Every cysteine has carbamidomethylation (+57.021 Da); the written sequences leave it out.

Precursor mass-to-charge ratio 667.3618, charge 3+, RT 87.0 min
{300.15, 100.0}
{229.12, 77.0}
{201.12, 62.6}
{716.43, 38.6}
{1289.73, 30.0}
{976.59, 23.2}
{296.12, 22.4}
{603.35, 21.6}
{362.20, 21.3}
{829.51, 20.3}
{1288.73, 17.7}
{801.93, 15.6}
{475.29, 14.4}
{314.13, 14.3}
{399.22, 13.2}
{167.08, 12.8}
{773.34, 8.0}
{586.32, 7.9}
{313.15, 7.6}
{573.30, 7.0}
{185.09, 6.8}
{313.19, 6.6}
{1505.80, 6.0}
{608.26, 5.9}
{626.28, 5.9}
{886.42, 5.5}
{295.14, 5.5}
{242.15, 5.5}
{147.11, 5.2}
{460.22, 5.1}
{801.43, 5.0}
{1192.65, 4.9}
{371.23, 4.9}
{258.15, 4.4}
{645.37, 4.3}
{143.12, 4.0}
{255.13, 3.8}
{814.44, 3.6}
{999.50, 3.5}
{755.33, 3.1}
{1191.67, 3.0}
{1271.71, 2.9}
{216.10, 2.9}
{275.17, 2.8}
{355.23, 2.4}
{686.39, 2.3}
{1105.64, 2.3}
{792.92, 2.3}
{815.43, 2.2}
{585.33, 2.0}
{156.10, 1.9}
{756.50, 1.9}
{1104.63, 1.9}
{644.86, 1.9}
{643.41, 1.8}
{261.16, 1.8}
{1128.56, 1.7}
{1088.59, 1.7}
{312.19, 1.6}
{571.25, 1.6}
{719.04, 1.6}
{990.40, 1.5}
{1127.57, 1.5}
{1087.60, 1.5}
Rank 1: DIAVPSEPSQFIIQISQK
Probability: 99%
Formula: C90H146N22O29; Monoisotopic mass: 1999.0626 Da; Precursor mass error: +0.5 ppm; Cleavages seen: 14 of 17; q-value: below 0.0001; Source protein: Ras-GAP domain-containing protein (SMACR_02368, A0A8S8ZSU8); Neutral mass: 1999.064 Da; Residues whose order the peaks leave open: D1-I2, P5-E7
Explained peaks: 147.11 -> y1, 275.17 -> y2, 362.20 -> y3, 475.29 -> y4, 603.35 -> y5, 716.43 -> y6, 829.51 -> y7, 976.59 -> y8, 1104.63 -> y9, 1191.67 -> y10, 1288.73 -> y11, 644.86 -> y11^2, 801.43 -> y14^2, 229.12 -> b2, 300.15 -> b3, 399.22 -> b4, 258.15 -> y2-17, 585.33 -> y5-18, 586.32 -> y5-17, 1087.60 -> y9-17, 792.92 -> y14-17^2, 201.12 -> a2, 371.23 -> a4, 167.08 -> int(PS-18), 185.09 -> int(PS), 216.10 -> int(SQ), 242.15 -> int(IQ), 261.16 -> int(FI), 295.14 -> int(PSQ-18), 296.12 -> int(PSE-18), 313.15 -> int(PSQ), 314.13 -> int(PSE), 355.23 -> int(IIQ), 460.22 -> int(PSQF), 573.30 -> int(PSQFI), 626.28 -> int(PSEPSQ), 686.39 -> int(PSQFII)

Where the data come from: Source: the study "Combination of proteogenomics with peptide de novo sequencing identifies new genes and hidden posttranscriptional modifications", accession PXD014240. Source species: Sordaria macrospora. The sample: strain: R19027 (wild type); genotype: wild type; genome: PRJNA391581; material: mycelium; time: 7 days; medium: BMM liquid medium; method: trypsin digestion, pH 8. For digestion, trypsin was used.